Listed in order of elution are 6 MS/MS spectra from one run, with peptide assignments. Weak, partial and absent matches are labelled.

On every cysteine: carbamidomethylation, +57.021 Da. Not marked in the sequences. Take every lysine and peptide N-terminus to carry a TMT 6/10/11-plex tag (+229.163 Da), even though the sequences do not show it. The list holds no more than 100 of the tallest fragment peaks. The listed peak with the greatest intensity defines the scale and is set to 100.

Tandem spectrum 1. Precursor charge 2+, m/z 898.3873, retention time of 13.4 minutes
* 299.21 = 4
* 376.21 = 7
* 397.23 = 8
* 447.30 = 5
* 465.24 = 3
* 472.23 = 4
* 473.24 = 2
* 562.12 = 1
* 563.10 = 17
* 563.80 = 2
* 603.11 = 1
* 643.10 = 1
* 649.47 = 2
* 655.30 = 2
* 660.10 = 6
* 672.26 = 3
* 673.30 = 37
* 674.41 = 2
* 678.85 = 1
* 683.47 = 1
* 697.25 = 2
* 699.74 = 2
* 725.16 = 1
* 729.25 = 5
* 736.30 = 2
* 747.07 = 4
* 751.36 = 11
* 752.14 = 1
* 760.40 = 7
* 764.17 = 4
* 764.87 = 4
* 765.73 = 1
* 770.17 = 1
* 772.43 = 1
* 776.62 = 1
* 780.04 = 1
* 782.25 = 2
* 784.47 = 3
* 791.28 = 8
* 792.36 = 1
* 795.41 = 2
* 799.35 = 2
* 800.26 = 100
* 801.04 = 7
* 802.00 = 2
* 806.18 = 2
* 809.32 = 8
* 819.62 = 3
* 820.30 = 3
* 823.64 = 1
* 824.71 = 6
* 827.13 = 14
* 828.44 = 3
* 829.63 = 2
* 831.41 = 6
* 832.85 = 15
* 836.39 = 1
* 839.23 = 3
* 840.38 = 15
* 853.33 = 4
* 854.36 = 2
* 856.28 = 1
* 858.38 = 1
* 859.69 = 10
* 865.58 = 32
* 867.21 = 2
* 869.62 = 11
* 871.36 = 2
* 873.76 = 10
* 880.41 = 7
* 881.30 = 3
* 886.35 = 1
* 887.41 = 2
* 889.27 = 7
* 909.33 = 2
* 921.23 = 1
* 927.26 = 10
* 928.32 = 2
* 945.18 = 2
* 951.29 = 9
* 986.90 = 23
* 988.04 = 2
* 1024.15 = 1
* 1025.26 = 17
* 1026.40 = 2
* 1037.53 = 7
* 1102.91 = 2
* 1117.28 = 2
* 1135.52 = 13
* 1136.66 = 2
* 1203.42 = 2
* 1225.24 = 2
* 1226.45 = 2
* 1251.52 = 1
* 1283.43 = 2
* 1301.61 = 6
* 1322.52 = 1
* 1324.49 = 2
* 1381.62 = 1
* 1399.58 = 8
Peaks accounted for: 376.21 y1+ +K, 447.30 y2+ +A, 673.30 y4+ +PE, 951.29 y6+ +PT[+79.9663], 1135.52 y8+ +PS, 1399.58 y10+ +PS[+79.9663], 397.23 b1+ +S[+79.9663], 655.30 y4-H2O+, 853.33 y6-H3PO4+, 1037.53 y8-H3PO4+, 1301.61 y10-H3PO4+, 563.10 b3-H3PO4+, 827.13 b5-H2O+, 1025.26 b7-H3PO4+, 1251.52 b9-H3PO4+, 1322.52 b10-H3PO4+, 674.41 y4+ iso1, 1026.40 b7-H3PO4+ iso1, 1136.66 y8+ iso1
Proposed peptides: {"S[+79.9663]PS[+79.9663]PSPT[+79.9663]PEAK": 0.90, "S[+79.9663]PS[+79.9663]PS[+79.9663]PTPEAK": 0.05}
Too few site-determining ions to place the modification firmly.
Explained intensity: 28%

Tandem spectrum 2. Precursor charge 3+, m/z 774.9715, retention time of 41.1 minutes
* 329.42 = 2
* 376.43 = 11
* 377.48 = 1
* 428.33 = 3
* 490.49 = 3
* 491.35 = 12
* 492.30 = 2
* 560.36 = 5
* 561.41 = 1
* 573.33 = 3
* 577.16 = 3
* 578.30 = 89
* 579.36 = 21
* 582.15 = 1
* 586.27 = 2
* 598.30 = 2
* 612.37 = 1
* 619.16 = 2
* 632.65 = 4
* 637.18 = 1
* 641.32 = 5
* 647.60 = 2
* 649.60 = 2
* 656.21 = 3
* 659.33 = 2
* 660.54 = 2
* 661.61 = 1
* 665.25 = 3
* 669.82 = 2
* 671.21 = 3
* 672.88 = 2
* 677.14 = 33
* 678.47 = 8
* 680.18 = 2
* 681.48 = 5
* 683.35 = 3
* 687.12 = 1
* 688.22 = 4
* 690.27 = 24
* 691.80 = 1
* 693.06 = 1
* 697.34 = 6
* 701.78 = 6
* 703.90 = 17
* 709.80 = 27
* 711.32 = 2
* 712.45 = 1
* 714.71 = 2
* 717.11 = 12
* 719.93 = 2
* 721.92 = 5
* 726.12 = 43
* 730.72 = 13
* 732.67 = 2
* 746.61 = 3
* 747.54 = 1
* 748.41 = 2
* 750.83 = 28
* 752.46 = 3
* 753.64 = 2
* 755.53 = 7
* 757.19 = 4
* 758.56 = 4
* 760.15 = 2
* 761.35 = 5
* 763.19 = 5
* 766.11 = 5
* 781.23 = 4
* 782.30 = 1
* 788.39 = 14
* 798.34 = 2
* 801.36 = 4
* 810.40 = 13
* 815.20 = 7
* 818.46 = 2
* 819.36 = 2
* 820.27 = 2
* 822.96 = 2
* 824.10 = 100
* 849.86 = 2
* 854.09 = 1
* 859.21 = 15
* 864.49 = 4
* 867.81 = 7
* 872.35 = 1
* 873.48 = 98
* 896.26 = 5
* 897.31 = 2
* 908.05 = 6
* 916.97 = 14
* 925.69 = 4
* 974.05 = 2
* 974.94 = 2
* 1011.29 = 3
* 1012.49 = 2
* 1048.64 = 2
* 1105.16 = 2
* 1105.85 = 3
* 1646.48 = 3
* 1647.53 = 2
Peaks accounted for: 376.43 y1+ +K, 491.35 y2+ +D, 578.30 y3+ +S, 677.14 y4+ +V, 748.41 y5+ +A, 573.33 y8++ +DS[+79.9663]D, 428.33 b2+ +VV, 781.23 b5+ +S[+79.9663]DA, 896.26 b6+ +D, 1011.29 b7+ +D, 730.72 b10++ +S[+79.9663]DS[+79.9663], 788.39 b11++ +D, 1646.48 b12+ +A, 824.10 b12++, 873.48 b13++ +V, 916.97 b14++ +S, 560.36 y3-H2O+, 659.33 y4-H2O+, 665.25 y10-H3PO4++, 758.56 y12-H3PO4++, 683.35 b5-H3PO4+, 598.30 b9-H3PO4++, 867.81 b14-H3PO4++, 377.48 y1+ iso1, 492.30 y2+ iso1, 561.41 y3-H2O+ iso1, 579.36 y3+ iso1, 782.30 b5+ iso1, 897.31 b6+ iso1
Proposed peptides: {"VVS[+79.9663]DADDS[+79.9663]DS[+79.9663]DAVSDK": 0.95}
Explained intensity: 56%

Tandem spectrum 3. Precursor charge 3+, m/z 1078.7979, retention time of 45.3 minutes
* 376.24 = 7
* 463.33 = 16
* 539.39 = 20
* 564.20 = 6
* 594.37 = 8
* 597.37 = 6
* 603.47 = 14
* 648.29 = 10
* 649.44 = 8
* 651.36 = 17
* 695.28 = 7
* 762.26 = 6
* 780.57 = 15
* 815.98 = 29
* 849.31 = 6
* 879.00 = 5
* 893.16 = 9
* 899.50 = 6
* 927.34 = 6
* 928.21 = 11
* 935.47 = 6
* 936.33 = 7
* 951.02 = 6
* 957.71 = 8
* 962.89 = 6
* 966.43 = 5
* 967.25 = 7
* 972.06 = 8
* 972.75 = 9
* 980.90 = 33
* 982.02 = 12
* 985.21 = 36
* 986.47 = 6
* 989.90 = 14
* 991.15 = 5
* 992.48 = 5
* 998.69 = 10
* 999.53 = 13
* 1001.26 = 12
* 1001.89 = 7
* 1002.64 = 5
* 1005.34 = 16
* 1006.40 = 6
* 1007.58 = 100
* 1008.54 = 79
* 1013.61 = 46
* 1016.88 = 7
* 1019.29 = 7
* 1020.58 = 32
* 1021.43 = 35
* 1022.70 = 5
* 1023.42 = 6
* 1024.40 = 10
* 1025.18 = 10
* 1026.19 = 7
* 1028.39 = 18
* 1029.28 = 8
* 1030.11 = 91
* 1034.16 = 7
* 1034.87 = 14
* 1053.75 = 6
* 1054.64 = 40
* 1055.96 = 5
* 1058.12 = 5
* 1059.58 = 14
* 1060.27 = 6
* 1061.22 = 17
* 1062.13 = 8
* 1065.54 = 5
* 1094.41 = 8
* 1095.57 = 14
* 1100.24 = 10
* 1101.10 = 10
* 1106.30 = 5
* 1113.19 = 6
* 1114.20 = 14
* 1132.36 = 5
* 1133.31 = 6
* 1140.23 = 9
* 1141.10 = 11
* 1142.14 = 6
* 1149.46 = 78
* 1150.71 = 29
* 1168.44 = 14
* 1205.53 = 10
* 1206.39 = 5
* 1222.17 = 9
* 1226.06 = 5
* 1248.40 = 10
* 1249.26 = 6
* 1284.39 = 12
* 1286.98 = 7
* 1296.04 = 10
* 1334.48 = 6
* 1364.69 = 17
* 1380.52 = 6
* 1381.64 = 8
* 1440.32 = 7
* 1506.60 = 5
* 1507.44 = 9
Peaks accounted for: 376.24 y1+ +K, 463.33 y2+ +S, 651.36 y4+ +ST, 780.57 y5+ +E, 980.90 y7+ +SL, 539.39 y8++ +P, 1205.53 y9+ +Q, 603.47 y9++, 815.98 y13++, 899.50 y14++ +S[+79.9663], 928.21 y15++ +G, 985.21 y16++ +N, 1034.87 y17++ +V, 1380.52 b10+, 951.02 b15++, 1059.58 y8-H2O+, 879.00 y15-H3PO4++, 1149.46 b8-H2O+, 1168.44 b9-H3PO4+, 1248.40 b9-H2O+, 1506.60 b12-H3PO4+, 966.43 b16-H3PO4++, 982.02 y7+ iso1, 1206.39 y9+ iso1, 1249.26 b9-H2O+ iso1
Proposed peptides: {"DTS[+79.9663]ATS[+79.9663]QSVNGS[+79.9663]PQAEQPSLESTSK": 0.25, "DTS[+79.9663]AT[+79.9663]SQSVNGS[+79.9663]PQAEQPSLESTSK": 0.15, "DT[+79.9663]S[+79.9663]ATSQSVNGS[+79.9663]PQAEQPSLESTSK": 0.15, "DT[+79.9663]SATS[+79.9663]QSVNGS[+79.9663]PQAEQPSLESTSK": 0.10}
Too few site-determining ions to place the modification firmly.

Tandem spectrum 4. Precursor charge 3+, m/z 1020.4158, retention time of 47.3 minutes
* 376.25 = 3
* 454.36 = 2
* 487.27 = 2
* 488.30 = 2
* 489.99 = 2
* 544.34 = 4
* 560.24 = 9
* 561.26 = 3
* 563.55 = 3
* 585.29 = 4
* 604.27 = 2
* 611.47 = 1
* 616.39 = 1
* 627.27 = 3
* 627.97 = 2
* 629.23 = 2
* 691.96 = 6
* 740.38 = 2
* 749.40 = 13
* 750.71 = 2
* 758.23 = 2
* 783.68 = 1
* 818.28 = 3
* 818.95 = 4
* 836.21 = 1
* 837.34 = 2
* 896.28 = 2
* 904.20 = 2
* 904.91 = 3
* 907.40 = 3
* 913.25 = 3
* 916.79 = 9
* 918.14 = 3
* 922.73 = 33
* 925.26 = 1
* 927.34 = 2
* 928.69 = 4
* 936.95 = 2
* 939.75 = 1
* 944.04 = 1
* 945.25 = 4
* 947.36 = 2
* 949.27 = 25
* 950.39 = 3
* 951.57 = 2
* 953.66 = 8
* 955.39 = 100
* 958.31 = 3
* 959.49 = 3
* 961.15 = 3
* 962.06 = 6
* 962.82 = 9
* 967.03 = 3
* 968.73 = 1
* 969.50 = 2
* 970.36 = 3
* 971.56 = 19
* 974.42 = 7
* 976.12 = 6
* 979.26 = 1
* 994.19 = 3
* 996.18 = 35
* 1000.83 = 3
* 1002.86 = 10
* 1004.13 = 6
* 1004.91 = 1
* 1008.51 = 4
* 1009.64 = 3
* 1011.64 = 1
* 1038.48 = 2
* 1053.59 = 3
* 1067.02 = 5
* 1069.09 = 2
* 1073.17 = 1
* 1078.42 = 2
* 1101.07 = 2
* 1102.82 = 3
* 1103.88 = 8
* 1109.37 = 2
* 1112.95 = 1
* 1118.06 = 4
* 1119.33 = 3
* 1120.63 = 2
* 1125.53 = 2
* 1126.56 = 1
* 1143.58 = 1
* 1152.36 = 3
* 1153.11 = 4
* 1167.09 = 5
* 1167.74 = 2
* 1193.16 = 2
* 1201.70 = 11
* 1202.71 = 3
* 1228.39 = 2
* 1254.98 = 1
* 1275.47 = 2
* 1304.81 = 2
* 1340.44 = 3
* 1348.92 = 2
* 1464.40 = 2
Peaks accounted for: 376.25 y1+ +K, 560.24 y3+ +PS, 927.34 y6+ +AES[+79.9663], 1228.39 y9+ +GDE, 691.96 b10++, 749.40 b11++ +D, 916.79 b13++ +S[+79.9663]S[+79.9663], 1002.86 b15++ +GD, 1067.02 b16++ +E, 1167.09 b18++ +AE, 953.66 b15-H3PO4++, 1053.59 b17-H3PO4++, 1118.06 b18-H3PO4++, 1201.70 b19-H3PO4++, 561.26 y3+ iso1
Proposed peptides: {"RTEGYAAFQEDS[+79.9663]S[+79.9663]GDEAES[+79.9663]PSK": 0.95}
Explained intensity: 18%

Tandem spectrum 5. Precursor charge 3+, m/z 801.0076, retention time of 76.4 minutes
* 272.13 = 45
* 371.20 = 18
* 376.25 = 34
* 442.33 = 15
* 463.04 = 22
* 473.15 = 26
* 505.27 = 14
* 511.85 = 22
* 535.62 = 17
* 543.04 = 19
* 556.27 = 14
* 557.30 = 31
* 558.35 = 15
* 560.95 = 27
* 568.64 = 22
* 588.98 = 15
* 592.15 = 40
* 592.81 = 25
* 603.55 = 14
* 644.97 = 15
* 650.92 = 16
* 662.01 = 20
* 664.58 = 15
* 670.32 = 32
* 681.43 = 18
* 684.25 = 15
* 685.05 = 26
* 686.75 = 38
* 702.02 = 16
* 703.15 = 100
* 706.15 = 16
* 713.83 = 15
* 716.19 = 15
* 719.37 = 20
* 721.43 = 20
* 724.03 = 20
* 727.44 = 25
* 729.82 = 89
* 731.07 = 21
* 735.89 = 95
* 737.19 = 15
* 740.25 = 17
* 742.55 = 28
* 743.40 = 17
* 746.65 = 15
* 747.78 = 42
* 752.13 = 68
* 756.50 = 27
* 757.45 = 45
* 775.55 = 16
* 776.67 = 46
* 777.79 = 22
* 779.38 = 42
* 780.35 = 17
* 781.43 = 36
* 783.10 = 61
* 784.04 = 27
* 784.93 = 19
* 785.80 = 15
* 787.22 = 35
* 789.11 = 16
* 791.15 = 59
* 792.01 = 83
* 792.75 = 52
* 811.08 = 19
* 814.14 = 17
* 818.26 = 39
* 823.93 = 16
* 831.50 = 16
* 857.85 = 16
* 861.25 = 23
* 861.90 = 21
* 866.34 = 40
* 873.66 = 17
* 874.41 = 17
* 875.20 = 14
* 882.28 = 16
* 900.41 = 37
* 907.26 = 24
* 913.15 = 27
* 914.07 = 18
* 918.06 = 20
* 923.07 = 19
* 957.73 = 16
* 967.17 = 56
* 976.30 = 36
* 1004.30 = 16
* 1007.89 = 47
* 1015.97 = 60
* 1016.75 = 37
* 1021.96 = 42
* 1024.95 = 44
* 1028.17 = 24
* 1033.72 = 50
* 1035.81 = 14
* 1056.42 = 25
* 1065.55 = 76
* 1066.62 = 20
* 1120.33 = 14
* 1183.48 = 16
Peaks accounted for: 272.13 y2+ +PR, 371.20 y3+ +V, 442.33 y4+ +A, 557.30 y5+ +D, 670.32 y6+ +L, 560.95 y10++, 505.27 b3+ +AGM[+15.9949], 685.05 b10++, 923.07 b14++, 1015.97 b16++ +DA, 1065.55 b17++ +V, 1183.48 b9-H3PO4+, 719.37 b11-H3PO4++, 866.34 y8+ or b13++, 558.35 y5+ iso1
Proposed peptides: {"AGM[+15.9949]S[+79.9663]SNQS[+79.9663]ISS[+79.9663]PVLDAVPR": 0.50, "AGM[+15.9949]S[+79.9663]S[+79.9663]NQSISS[+79.9663]PVLDAVPR": 0.20, "AGM[+15.9949]SS[+79.9663]NQS[+79.9663]ISS[+79.9663]PVLDAVPR": 0.15}
Too few site-determining ions to place the modification firmly.

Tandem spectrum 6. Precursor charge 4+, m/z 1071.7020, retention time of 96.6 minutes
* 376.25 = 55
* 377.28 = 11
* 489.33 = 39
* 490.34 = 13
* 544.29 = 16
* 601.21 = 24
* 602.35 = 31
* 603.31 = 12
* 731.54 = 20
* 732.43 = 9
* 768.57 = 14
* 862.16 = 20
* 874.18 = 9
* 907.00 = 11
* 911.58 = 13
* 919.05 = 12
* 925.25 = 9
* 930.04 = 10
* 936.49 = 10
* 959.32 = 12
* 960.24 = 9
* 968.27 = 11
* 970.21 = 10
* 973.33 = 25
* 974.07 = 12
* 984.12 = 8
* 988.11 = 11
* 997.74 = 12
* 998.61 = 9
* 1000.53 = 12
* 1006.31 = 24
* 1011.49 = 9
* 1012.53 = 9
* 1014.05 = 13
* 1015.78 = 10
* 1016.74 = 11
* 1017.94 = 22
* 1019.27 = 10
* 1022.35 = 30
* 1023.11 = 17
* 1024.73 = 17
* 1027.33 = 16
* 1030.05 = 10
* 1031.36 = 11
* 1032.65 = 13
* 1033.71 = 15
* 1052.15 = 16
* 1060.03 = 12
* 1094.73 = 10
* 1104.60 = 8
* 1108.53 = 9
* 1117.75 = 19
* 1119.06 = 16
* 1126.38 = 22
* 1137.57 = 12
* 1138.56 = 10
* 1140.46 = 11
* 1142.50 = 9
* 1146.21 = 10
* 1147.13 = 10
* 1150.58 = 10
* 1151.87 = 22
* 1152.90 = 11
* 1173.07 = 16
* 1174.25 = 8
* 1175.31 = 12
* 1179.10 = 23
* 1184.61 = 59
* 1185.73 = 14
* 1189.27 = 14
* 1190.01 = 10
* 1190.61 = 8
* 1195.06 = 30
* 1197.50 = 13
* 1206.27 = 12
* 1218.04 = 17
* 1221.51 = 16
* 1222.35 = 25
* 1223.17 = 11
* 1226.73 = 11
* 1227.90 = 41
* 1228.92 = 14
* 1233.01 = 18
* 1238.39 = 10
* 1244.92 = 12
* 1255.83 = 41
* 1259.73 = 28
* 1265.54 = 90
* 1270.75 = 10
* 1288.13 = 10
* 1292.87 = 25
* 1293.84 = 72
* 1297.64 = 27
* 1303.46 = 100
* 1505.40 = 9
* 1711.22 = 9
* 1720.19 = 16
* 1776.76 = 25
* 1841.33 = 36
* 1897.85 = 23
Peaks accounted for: 376.25 y1+ +K, 489.33 y2+ +I, 602.35 y3+ +L, 731.54 y4+ +E, 1259.73 y9+, 1720.19 b29++, 1776.76 b30++ +L, 1841.33 b31++ +E, 1184.61 y8-H2O+, 1197.50 b9-H2O+, 377.28 y1+ iso1, 603.31 y3+ iso1, 732.43 y4+ iso1, 1185.73 y8-H2O+ iso1
Proposed peptides: {"MES[+79.9663]EGGAEDS[+79.9663]AEEGDPLDDDVNEDQGDDQLELIK with an M+1 precursor": 0.90}
Explained intensity: 20%

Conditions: Sample: Homo sapiens. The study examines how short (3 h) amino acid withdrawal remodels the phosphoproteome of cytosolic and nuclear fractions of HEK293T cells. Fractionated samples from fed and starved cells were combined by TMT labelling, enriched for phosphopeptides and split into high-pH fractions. Conditions of this sample: strain: HEK293T; material: cells; extract: phosphopeptide enrichment (Fe-NTA); fraction: 2. The digestion used trypsin. MS instrument: Orbitrap Fusion Lumos | fragmentation: CID. Fragment masses are of low resolution, good to about 0.5 m/z.